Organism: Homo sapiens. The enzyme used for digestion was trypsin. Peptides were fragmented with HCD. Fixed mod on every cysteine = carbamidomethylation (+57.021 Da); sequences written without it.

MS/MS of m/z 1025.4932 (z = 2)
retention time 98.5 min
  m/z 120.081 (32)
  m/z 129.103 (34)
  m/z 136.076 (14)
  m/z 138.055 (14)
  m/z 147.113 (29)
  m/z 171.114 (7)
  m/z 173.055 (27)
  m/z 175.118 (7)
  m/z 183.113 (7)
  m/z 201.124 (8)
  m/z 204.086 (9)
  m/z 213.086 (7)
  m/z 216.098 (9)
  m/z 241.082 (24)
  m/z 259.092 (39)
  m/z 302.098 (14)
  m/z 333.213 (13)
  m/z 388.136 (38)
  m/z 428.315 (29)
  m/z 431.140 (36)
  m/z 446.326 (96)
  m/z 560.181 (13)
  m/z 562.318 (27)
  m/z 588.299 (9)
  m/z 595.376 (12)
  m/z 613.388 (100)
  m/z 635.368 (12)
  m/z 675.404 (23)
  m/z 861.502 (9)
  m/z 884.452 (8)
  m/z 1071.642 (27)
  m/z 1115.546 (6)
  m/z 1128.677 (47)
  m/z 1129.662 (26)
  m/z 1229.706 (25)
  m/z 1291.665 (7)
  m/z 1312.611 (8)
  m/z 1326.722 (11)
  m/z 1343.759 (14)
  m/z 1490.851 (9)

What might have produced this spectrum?
(carb)-EEEEFNTGPLSVLTQSVK 90%

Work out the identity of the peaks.
  147.113 y(1)
  333.213 y(3)
  562.318 y(5)
  675.404 y(6)
  861.502 y(8)
  1071.642 y(10)
  1229.706 y(12)
  1343.759 y(13)
  173.055 b(1)
  302.098 b(2)
  431.140 b(3)
  560.181 b(4)
  129.103 y(1)-H2O
  1326.722 y(13)-NH3
  388.136 internal-EEE
  120.081 Imm-F

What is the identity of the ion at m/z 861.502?
Peak m/z 861.502 -> y(8): the last 8 residues (SVLTQSVK), charge 1+.

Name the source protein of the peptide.
Small nuclear ribonucleoprotein Sm D2 (SNRPD2, P62316), residues 20 to 37.

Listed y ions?
y1, y3, y5, y6, y8, y10, y12 and y13.

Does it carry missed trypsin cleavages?
No missed cleavages.